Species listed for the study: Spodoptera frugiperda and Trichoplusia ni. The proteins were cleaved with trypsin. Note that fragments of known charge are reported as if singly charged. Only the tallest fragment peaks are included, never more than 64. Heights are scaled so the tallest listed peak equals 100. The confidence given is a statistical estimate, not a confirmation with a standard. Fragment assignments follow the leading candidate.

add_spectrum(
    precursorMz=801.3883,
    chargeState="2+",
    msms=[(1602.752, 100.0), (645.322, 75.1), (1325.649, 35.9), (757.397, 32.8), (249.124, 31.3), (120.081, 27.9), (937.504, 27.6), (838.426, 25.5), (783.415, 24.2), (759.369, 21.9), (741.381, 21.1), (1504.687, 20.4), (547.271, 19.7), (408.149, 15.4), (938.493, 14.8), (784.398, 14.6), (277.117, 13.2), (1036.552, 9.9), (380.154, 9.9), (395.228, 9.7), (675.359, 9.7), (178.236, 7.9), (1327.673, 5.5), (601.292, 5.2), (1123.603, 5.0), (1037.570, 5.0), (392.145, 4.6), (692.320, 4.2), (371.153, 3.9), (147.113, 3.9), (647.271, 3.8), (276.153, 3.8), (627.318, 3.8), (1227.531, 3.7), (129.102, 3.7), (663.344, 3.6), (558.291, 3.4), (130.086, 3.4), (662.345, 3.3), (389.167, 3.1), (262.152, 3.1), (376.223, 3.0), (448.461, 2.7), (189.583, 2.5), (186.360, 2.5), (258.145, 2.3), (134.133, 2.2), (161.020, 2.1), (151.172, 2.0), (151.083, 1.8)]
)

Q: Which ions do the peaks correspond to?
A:
y1+: 147.11
y2+: 276.15
y5+: 547.27
y6+: 675.36
y7+: 838.43
y8+: 937.50
y9+: 1036.55
y10+: 1123.60
y12+: 1325.65
y12++: 663.34
b2+: 277.12
b3+: 392.15
b11+: 1227.53
y1-H2O+: 129.10
y1-NH3+: 130.09
y2-H2O+: 258.15
b6-H2O+: 647.27
a2+: 249.12
internal DSSV: 389.17
Imm-F: 120.08

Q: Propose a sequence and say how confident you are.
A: FEDSSVVYKGDVEK
ID confidence: firm
Lower-ranked matches: n/a

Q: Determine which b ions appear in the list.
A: b2, b3 and b11.